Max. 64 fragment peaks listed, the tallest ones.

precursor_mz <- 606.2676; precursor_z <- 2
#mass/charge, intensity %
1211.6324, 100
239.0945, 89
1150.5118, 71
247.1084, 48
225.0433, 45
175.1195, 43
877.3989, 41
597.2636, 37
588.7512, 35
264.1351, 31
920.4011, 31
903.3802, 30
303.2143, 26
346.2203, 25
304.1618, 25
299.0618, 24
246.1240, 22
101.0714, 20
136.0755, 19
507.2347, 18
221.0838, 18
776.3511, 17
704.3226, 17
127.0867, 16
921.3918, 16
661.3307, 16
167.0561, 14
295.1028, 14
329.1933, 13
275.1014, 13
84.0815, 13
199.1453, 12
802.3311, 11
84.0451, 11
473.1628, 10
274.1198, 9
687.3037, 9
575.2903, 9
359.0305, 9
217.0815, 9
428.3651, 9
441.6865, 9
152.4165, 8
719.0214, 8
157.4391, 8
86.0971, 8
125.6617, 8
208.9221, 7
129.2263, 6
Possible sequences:
- QYTDENDK[Carbamyl]R | probable, 90%
Modifications: carbamylation on K8
Molecular formula: C48H74N16O21
Precursor error: -0.7 ppm
Share of listed intensity explained: 28%
Bond coverage: 4 of 8
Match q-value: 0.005
Source protein: NADH-quinone oxidoreductase subunit G (nuoG, Q9I0J6)
Neutral mass: 1210.521 Da
Residues whose order the peaks leave open: Q1-Y2, T3-E5, N6-D7
What each peak is: y1 175.1195; prec-H2O²⁺ 597.2636; a2 264.1351; y7 920.4011; y7-NH3 903.3802; y2 346.2203; a1 101.0714; immonium Y 136.0755; y2-NH3 329.1933; b2-NH3 275.1014; y6-NH3 802.3311; immonium E-H2O 84.0451; b2-H2O 274.1198; y5-NH3 687.3037; y4 575.2903

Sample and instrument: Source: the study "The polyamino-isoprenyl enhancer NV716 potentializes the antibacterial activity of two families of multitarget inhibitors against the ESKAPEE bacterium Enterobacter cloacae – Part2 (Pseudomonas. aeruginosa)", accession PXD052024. Taxonomy: Pseudomonas aeruginosa BWHPSA046. Recorded for this sample: strain: PAO1; material: total cell lysate; extract: streptavidin enrichment of desthiobiotin-clicked proteins. Protease used: trypsin. The instrument used was Q Exactive Plus. These are deconvoluted peaks, so an ion of higher charge, the precursor included, can appear at its 1+ m/z.